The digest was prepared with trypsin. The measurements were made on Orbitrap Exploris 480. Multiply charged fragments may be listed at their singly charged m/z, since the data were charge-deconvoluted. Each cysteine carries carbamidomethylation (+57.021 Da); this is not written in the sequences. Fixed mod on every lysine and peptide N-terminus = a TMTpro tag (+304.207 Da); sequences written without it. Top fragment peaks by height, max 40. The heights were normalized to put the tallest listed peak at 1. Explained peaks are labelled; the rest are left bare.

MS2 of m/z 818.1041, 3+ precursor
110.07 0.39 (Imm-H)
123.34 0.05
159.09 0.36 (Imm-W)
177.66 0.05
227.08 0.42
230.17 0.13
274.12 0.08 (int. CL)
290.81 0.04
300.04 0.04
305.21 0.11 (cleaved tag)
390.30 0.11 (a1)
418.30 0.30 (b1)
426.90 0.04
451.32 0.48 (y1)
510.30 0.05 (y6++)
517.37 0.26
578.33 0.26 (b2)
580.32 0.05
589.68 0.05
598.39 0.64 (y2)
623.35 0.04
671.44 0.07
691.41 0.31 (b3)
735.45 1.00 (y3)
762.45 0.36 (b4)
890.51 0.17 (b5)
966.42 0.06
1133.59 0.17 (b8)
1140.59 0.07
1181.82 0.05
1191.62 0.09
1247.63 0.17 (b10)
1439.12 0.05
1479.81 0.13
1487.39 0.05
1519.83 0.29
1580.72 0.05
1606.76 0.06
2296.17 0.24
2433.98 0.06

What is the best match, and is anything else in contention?
LCLAQGGEGGWGNIHFK - 99%

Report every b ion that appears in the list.
b1, b2, b3, b4, b5, b8 and b10.

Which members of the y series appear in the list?
y1, y2, y3 and y6.

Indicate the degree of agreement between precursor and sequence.
The calculated m/z is 818.1066, so the error is -3.0 ppm.